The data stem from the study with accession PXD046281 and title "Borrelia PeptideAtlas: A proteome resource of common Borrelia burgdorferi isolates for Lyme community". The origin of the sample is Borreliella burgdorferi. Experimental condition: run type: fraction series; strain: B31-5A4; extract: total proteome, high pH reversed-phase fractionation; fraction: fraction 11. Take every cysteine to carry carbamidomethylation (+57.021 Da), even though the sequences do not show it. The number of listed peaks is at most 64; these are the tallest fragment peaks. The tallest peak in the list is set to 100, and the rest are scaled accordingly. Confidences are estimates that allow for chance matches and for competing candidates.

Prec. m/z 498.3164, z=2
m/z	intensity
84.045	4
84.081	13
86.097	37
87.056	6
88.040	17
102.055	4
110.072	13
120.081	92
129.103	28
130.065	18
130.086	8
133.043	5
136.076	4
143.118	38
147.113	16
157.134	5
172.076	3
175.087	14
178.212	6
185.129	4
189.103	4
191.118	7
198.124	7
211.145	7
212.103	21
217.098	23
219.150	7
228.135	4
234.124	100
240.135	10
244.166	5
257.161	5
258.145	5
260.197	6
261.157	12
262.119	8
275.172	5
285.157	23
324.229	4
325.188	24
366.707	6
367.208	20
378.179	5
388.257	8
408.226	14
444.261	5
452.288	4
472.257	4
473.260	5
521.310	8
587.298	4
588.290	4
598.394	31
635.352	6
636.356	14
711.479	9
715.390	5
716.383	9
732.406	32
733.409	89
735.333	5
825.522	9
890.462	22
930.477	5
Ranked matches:
1. [Acetyl]-NKIPLIQK (0.99)
Mods: acetylation on the N-terminus; Theoretical neutral mass: 994.6175 Da; Error: +0.7 ppm; Intensity explained: 21%; Backbone bonds with an ion: 5 of 7; Order taken from the database: N1-K2, P4-L5
What each peak is:
84.045: immonium Q-NH3
84.081: immonium K-NH3
86.097: immonium L/I
87.056: immonium N
129.103: y1-H2O
130.086: y1-NH3
147.113: y1
257.161: a2
258.145: y2-NH3
275.172: y2
285.157: b2
388.257: y3
598.394: y5
711.479: y6